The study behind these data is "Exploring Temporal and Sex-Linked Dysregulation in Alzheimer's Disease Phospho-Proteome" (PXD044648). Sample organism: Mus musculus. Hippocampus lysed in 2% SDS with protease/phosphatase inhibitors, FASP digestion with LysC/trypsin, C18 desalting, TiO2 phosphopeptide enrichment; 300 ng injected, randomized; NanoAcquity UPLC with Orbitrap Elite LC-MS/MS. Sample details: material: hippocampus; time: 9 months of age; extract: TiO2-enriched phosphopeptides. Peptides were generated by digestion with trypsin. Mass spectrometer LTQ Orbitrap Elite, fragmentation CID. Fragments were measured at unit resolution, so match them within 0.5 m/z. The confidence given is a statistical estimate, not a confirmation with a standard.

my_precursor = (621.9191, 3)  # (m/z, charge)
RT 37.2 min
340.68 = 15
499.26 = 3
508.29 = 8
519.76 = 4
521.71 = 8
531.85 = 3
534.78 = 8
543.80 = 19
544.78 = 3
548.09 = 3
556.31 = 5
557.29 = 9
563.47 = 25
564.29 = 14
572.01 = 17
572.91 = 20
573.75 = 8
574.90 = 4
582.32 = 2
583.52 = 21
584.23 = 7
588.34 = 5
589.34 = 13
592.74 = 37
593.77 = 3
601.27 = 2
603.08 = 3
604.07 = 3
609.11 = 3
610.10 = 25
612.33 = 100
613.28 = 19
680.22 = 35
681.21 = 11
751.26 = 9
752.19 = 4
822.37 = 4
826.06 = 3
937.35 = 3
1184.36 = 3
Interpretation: KEGDGS[Phospho]ATTDAAPATS[Phospho]PK [about even]; else KEGDGSAT[Phospho]TDAAPATS[Phospho]PK [less likely]; else KEGDGS[Phospho]ATTDAAPAT[Phospho]SPK [less likely]
Protein match: Neuromodulin (Gap43, P06837); Residues: 81-98; Taxon: Mus musculus; Observed mass: 1862.735 Da
Peaks accounted for for the leading candidate: 680.22 y6 | 340.68 y6^2+ | 751.26 y7 | 822.37 y8 | 937.35 y9 | 519.76 y10^2+ | 826.06 b8 | 521.71 b10^2+ | 557.29 b11^2+ | 1184.36 b12 | 592.74 b12^2+ | 582.32 y6-H3PO4 | 556.31 b6-H3PO4 | 508.29 b11-H3PO4^2+ | 543.80 b12-H3PO4^2+ | 583.52 b12-H2O^2+ or y5 | 589.34 parent-H3PO4^3+ | 681.21 y6 iso1 | 752.19 y7 iso1